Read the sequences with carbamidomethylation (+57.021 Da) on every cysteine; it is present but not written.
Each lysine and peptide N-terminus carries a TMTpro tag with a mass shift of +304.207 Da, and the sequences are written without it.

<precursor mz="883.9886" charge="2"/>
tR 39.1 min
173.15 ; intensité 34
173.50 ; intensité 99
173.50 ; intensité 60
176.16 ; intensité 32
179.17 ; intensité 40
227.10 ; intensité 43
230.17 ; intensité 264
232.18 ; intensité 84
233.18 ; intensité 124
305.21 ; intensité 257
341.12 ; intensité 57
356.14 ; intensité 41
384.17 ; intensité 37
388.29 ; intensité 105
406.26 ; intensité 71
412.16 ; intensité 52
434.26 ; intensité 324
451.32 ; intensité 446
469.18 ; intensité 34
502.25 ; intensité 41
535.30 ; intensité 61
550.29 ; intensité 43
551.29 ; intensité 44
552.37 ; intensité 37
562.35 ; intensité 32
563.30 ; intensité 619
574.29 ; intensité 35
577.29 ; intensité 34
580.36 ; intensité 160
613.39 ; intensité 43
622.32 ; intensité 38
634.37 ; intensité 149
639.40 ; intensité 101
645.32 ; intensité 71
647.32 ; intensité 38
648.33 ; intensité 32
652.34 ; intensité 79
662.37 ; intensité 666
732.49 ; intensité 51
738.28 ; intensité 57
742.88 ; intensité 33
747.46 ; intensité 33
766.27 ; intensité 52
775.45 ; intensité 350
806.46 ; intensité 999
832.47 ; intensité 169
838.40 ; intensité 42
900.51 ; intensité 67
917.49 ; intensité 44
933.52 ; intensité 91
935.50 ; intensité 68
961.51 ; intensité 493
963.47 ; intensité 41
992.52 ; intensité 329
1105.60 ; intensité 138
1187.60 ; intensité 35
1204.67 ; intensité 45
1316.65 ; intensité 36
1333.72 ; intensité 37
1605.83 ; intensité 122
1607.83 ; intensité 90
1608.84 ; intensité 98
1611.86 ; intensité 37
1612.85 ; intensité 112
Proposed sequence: EEVIGEPEEK (prob. 99%)
Calculated mass: 1765.9595 Da
Precursor error: +1.8 ppm
Explained intensity: 70%
Bonds covered: 8 of 9
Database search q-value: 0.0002
Protein: Calmegin (Clgn, D3ZFS2)
Position in protein: 552-561
Precursor neutral mass: 1765.963 Da
Peak assignments: 227.10: internal EP; 305.21: cleaved tag; 356.14: internal EPE; 406.26: a1; 434.26: b1; 451.32: y1; 535.30: a2; 562.35: y2-H2O; 563.30: b2; 580.36: y2; 634.37: a3; 662.37: b3; 747.46: a4; 775.45: b4; 806.46: y4; 832.47: b5; 917.49: y5-H2O; 933.52: a6; 935.50: y5; 961.51: b6; 992.52: y6; 1105.60: y7; 1187.60: b8; 1204.67: y8; 1316.65: b9; 1333.72: y9

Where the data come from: The sample under study is from Rattus norvegicus. Sample details: material: whole brain. Proteins were digested with trypsin. Spectra were recorded on Orbitrap Fusion using HCD fragmentation.